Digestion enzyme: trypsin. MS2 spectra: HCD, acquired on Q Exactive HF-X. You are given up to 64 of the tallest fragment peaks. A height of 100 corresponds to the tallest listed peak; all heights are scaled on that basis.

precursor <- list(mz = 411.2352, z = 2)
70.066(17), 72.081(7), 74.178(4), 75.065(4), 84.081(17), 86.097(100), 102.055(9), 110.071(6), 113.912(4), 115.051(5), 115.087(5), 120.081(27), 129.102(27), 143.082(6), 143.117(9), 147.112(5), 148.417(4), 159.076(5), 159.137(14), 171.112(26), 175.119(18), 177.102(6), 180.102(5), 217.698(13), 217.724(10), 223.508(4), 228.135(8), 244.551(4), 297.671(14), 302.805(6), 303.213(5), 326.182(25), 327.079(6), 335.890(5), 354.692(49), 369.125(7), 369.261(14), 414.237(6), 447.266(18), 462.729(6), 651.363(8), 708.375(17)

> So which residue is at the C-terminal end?
Arginine (R)

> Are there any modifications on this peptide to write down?
Negative.

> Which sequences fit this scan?
LGGFGSKR
Confidence: confident

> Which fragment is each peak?
immonium K-NH3: 84.08
immonium L/I: 86.10
int(GG): 115.05
immonium F: 120.08
a2: 143.12
b2: 171.11
y1: 175.12
b3: 228.14
y5^2: 297.67
y2: 303.21
y6^2: 326.18
y7^2: 354.69
y4: 447.27
y6: 651.36
y7: 708.38